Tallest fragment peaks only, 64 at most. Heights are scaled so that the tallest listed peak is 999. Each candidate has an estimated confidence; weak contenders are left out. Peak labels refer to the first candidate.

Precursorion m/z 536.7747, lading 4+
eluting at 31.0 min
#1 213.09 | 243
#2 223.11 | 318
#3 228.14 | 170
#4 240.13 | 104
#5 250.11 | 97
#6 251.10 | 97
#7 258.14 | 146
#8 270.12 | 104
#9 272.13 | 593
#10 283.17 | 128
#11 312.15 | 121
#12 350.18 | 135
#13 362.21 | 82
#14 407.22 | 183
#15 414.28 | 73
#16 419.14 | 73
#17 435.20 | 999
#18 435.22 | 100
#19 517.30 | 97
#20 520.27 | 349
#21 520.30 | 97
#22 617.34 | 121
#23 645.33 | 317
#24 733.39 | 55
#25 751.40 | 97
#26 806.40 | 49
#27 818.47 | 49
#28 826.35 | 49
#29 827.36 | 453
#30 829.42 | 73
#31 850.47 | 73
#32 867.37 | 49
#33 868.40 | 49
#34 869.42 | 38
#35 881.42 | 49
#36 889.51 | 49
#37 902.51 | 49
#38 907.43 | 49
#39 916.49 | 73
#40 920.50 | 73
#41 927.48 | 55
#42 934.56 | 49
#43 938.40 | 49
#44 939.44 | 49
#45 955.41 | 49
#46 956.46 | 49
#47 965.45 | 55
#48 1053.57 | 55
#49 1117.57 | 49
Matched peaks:
| m/z | ion |
|---|---|
| 362.21 | y3 |
| 520.27 | y5 |
| 881.42 | y8 |
| 1117.57 | y10 |
| 272.13 | b2 |
| 435.20 | b3 |
| 645.33 | b5 |
| 258.14 | y2-NH3 |
| 1053.57 | y10-CH4SO |
| 939.44 | b8-NH3 |
| 617.34 | a5 |
| 213.09 | int. PD |
| 312.15 | int. PDV |
Peptide call: RDYPLPDVAHVTM(ox)LSASQK
Confidence in the match: 0.90
Alternatives: none in contention
Matched intensity: 48%; Cleavages seen: 7 of 18; Protein: Cytochrome c oxidase subunit 4 isoform 1, mitochondrial (Cox4i1, P19783); Organism: Mus musculus; Residues whose order the peaks leave open: R1-D2, P4-L5, P6-A9, H10-V11, T12-L14, S15-A16, S17-K19

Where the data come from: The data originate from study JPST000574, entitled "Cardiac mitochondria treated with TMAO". Organism of origin: Mus musculus. The sample: run type: fraction series; material: cardiac mitochondria; extract: SDS-PAGE in-gel tryptic digest. Proteins were proteolysed with trypsin. What were the spectra measured on? TripleTOF 5600.